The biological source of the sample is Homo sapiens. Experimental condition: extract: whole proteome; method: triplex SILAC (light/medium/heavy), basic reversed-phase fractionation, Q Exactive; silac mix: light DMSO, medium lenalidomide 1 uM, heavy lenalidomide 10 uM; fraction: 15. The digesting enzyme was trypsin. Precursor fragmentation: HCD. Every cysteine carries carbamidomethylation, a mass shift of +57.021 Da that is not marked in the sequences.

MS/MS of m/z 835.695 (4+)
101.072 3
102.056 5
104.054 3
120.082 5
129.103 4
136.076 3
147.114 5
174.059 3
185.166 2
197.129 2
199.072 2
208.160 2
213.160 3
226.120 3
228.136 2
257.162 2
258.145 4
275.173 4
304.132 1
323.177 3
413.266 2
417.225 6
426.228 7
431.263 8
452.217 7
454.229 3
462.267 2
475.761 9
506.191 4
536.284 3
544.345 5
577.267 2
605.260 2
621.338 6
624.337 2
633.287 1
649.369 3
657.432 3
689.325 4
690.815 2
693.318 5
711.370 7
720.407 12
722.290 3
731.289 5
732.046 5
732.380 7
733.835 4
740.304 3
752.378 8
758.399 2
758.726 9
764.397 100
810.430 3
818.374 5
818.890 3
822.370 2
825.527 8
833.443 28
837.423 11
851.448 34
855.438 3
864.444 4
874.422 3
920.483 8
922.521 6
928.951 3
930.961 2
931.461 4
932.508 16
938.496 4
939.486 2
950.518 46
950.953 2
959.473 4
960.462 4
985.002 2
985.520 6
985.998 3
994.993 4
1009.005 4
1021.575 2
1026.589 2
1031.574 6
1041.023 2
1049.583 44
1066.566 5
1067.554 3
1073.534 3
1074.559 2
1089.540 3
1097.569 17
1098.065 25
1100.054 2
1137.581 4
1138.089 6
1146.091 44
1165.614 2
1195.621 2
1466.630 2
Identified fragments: 147.11 is y1; 275.17 is y2; 431.26 is y4; 544.35 is y5; 657.43 is y6; 825.53 is y8; 413.27 is y8(2+); 1026.59 is y10; 920.48 is y17(2+); 985.00 is y18(2+); 1097.57 is y20(2+); 732.05 is y20(3+); 1146.09 is y21(2+); 764.40 is y21(3+); 1195.62 is y22(2+); 197.13 is b2; 536.28 is b5; 649.37 is b6; 720.41 is b7; 851.45 is b8; 426.23 is b8(2+); 950.52 is b9; 475.76 is b9(2+); 1049.58 is b10; 985.52 is b18(2+); 129.10 is y1-H2O; 257.16 is y2-H2O; 258.15 is y2-NH3; 1137.58 is y21-NH3(2+); 417.23 is b4-H2O; 833.44 is b8-H2O; 932.51 is b9-H2O; 1031.57 is b10-H2O; 922.52 is a9; 226.12 is internal PQ; 228.14 is internal VQ; 452.22 is internal PPQE; 621.34 is internal PTHTLA; 101.07 is Q immonium; 102.06 is E immonium; 104.05 is M immonium; 732.38 is y20(3+) iso1; 1098.07 is y20(2+) iso1; 1138.09 is y21-NH3(2+) iso1
Putative peptide: VPTHTLAMVVPPQEPDRTSQENSPALLGVQK (99%)
Mods: none | Theoretical neutral mass: 3338.7293 Da | Measured neutral mass: 3338.751 Da | Order not shown by the fragments: V1-P2, T3-T5, P12-Q13, P15-T18, S19-E21, N22-S23, P24-A25, G28-V29